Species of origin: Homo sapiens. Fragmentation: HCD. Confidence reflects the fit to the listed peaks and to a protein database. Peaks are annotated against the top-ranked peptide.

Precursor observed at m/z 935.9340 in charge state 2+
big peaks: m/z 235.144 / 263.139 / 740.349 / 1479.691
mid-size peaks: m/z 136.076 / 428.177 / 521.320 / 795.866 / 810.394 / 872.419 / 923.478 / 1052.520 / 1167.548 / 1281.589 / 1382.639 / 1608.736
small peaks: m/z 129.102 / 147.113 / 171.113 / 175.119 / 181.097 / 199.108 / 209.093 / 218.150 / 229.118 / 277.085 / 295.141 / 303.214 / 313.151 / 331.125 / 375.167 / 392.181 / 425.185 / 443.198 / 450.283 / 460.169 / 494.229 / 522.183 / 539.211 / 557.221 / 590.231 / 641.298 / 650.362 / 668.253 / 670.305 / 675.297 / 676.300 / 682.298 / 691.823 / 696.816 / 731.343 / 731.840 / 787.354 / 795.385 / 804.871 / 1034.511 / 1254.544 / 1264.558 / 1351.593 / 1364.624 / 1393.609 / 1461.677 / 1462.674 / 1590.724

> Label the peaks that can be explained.
- y1+ +K, 147.113
- y2+ +R, 303.214
- y3+ +F, 450.283
- y4+ +A, 521.320
- y5+ +E, 650.362
- y6+ +C[Carbamidomethyl], 810.394
- y7+ +I, 923.478
- y8+ +E, 1052.520
- y9+ +D, 1167.548
- y10+ +N, 1281.589
- y10++, 641.298
- y11+ +T, 1382.639
- y11++, 691.823
- y12+ +P, 1479.691
- y12++, 740.349
- y13+ +E, 1608.736
- y13++, 804.871
- b2+ +YV, 263.139
- b3+ +E, 392.181
- y1-H2O+, 129.102
- y8-H2O+, 1034.511
- y10-NH3+, 1264.558
- y11-H2O+, 1364.624
- y12-H2O+, 1461.677
- y12-NH3+, 1462.674
- y12-H2O++, 731.343
- y12-NH3++, 731.840
- y13-H2O+, 1590.724
- y13-H2O++, 795.866
- a2+, 235.144
- int. PT-CO, 171.113
- int. PT-H2O, 181.097
- int. PT, 199.108
- int. VE, 229.118
- int. PTN-H2O, 295.141
- int. PTN, 313.151
- int. TND, 331.125
- int. PTND, 428.177
- int. TNDE, 460.169
- int. PTNDE, 557.221
- int. PTNDEI, 670.305
- imm. Y, 136.076

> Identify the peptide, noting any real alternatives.
YVEPTNDEIC[Carbamidomethyl]EAFRK (prob. 99%)